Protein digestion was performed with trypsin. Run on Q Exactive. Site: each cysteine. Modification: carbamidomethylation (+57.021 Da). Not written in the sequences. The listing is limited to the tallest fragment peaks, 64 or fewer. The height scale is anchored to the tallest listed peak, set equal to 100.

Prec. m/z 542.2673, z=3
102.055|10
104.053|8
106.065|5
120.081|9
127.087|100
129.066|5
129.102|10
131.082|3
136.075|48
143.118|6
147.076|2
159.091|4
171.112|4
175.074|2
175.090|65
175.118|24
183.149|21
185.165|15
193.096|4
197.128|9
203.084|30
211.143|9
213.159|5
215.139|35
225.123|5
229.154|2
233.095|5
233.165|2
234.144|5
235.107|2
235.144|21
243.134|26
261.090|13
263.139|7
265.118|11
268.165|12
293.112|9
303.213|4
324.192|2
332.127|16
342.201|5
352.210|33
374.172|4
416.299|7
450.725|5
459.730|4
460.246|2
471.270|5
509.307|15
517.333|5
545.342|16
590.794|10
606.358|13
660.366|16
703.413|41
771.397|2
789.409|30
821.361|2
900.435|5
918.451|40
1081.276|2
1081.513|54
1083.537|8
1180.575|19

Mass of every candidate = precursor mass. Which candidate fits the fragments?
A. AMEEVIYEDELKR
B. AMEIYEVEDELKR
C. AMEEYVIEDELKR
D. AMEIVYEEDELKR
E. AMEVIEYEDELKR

(D)
Matched ions (b and y): 8 for A, 10 for B, 8 for C, 13 for D and 9 for E.

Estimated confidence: confident
Annotation:
imm(E) 102.055
imm(M) 104.053
imm(Y) 136.075
a2 175.090
y1 175.118
int IV-28 185.165
b2 203.084
int IV 213.159
int EI-28 215.139
int EI-18 225.123
int ME-28 233.095
int VY-28 235.144
int EI 243.134
int ME 261.090
int VY 263.139
int YE-28 265.118
int YE 293.112
y2 303.213
int EIV-18 324.192
b3 332.127
int EIV 342.201
int MEI 374.172
y3 416.299
y7-18^2 450.725
y7^2 459.730
y4 545.342
y9^2 590.794
y5 660.366
y6-18 771.397
y6 789.409
y7-18 900.435
y7 918.451
y8 1081.513
y9 1180.575